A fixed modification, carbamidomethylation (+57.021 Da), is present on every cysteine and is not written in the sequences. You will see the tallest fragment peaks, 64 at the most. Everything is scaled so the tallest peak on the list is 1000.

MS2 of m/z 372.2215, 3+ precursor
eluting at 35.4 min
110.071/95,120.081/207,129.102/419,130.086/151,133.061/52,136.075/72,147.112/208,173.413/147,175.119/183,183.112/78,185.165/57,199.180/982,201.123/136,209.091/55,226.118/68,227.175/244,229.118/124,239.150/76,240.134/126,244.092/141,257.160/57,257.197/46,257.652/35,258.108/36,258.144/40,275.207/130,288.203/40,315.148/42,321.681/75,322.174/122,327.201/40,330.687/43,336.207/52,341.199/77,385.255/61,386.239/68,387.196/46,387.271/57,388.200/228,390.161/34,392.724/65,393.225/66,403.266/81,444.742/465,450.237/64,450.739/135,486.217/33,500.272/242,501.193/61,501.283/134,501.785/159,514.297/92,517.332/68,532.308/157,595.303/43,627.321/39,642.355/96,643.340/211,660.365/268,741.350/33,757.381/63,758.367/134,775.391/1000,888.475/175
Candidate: LLLDQEQKK, secure
Molecular formula: C49H87N13O16
Calculated monoisotopic mass: 1113.6394 Da
Precursor mass error: +3.0 ppm
Matched intensity: 73%
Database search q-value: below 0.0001
From protein: DnaJ homolog subfamily C member 8 (DNAJC8, O75937)
Position in protein: 109-117
Species: Homo sapiens
Precursor neutral mass: 1113.643 Da
Order not shown by the fragments: none
Annotation:
y1 147.112
y2 275.207
y3 403.266
y4 532.308
y5 660.365
y5^2 330.687
y6 775.391
y6^2 388.200
y7 888.475
y7^2 444.742
y8^2 501.283
b2 227.175
y1-18 129.102
y1-17 130.086
y2-18 257.197
y3-18 385.255
y3-17 386.239
y4-18 514.297
y4-18^2 257.652
y4-17^2 258.144
y5-18 642.355
y5-17 643.340
y5-18^2 321.681
y5-17^2 322.174
y6-18 757.381
y6-17 758.367
a2 199.180
int. LD-28 201.123
int. LD 229.118
int. DQ 244.092
int. QK 257.160
int. QE 258.108
int. LDQE 486.217
int. DQEQ 501.193
y8^2 M+1 501.785

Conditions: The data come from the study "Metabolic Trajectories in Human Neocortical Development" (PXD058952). The origin of the sample is Homo sapiens. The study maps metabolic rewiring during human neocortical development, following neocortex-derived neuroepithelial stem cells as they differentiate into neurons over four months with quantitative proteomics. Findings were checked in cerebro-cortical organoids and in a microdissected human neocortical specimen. Proteins were digested with trypsin. Acquired on Orbitrap Fusion with HCD.